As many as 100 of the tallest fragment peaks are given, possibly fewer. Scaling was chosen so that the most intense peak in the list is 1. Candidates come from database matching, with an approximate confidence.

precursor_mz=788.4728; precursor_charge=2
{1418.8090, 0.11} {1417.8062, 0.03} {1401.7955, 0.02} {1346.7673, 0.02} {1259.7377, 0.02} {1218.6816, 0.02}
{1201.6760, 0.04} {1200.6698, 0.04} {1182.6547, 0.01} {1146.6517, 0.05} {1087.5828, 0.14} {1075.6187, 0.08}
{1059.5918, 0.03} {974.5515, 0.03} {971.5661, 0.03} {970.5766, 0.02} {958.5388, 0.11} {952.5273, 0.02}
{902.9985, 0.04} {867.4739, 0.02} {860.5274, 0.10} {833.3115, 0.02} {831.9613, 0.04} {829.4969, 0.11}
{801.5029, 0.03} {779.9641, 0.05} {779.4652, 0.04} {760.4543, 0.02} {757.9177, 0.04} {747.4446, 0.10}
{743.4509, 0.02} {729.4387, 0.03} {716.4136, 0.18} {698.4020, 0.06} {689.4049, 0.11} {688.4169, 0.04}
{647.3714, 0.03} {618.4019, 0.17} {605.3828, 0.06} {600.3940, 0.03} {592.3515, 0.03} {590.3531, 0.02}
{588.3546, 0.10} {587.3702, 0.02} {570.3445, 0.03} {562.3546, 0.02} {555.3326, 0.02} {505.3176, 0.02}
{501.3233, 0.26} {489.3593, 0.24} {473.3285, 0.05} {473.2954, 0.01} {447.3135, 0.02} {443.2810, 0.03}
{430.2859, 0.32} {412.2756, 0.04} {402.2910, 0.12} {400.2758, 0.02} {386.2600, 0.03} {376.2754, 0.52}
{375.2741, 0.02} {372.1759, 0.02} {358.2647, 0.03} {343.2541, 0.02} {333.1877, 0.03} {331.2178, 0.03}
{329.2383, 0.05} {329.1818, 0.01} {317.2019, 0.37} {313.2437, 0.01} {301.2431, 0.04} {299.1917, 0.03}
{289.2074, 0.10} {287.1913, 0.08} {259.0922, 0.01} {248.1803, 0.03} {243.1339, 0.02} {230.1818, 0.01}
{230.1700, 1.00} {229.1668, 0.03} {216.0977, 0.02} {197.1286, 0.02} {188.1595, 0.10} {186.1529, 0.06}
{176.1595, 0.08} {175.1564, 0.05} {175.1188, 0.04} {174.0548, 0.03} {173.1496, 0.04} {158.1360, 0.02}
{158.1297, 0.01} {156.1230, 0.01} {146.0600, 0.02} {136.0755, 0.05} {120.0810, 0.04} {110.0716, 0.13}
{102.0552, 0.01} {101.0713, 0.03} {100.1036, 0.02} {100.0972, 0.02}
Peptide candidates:
- [+229.1629]-SLASQLEEIK[+229.1629] (confident)
PTMs: a TMT 6/10/11-plex tag on the N-terminus and a TMT 6/10/11-plex tag on K10
Elemental formula: C64[13C]8H124N14[15N]2O22
Mass error: +1.6 ppm
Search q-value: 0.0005
Protein: Leucine zipper protein 1 (Luzp1, Q8R4U7)
Location: 336-345
Organism: Mus musculus
Observed mass: 1574.931 Da
Stretches of unproven order: none
Peak labels: intact tag 230.1700, y1 376.2754, b1 317.2019, b2 430.2859, b3 501.3233, y2 489.3593, b5 716.4136, y3 618.4019, b8 1087.5828, a2 402.2910, b6 829.4969, b7 958.5388, y4 747.4446, y5 860.5274, a1 289.2074, b4 588.3546, y7 1075.6187, b5-H2O 698.4020, prec-NH3²⁺ 779.9641, a3 473.3285, y8 1146.6517, a5 688.4169, b9 13C 1201.6760, prec-H2O²⁺ 779.4652, b2-H2O 412.2756, b9 1200.6698, b4-H2O 570.3445, y1-H2O 358.2647, y3-H2O 600.3940, y6-NH3 971.5661, y4-H2O 729.4387, a8 1059.5918, a6 801.5029, Q immonium 101.0713, y9 1259.7377, internal SQ 216.0977, internal LEE 372.1759, y6-H2O 970.5766, internal LE 243.1339, E immonium 102.0552, internal SQL 329.1818, b9-H2O 1182.6547, internal EE 259.0922

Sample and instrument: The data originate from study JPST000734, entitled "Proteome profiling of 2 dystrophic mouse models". Derived from Mus musculus. Recorded for this sample: strain: C57BL/6 background; material: tibialis anterior muscle; health: mixed: healthy and Duchenne muscular dystrophy models; multiplexed genotypes: wild type, mdx, mdx52 (3 mice each); fraction: IEF fraction 57. Enzymatic digestion was performed using trypsin. Run on Q Exactive, fragmented with HCD.